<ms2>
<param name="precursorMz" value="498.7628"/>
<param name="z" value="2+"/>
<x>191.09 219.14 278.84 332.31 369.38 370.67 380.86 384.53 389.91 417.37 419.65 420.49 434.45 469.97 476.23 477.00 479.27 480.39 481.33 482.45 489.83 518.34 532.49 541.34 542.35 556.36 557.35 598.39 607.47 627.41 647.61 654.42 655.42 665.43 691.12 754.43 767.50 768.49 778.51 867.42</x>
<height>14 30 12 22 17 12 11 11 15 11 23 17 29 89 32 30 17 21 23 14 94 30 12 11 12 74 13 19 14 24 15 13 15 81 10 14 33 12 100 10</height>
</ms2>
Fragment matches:
m/z 417.37: y3 +LER
m/z 518.34: y4 +T
m/z 665.43: y5 +F
m/z 778.51: y6 +L
m/z 389.91: y6 2+
m/z 219.14: b2 +SM
m/z 332.31: b3 +L
m/z 479.27: b4 +F
m/z 191.09: a2
m/z 489.83: precursor-H2O 2+
Assignment: SMLFTLER
Assignment confidence: 98%
Mass error: +0.0 ppm
Explained intensity: 39%
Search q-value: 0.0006
Residues whose order the peaks leave open: S1-M2, L6-R8

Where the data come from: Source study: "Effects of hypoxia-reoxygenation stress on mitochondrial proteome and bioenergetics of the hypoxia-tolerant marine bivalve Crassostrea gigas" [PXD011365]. Sampled organism(s): Magallana gigas. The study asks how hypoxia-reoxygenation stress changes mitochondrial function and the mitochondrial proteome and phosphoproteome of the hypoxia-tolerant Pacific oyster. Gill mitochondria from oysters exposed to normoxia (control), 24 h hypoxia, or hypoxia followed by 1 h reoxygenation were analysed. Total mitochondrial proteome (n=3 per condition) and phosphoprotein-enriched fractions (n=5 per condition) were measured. Sample conditions: material: gill mitochondria; extract: phosphoprotein-enriched mitochondrial proteins. The sample was digested using trypsin. Fragment tolerance: 0.5 m/z.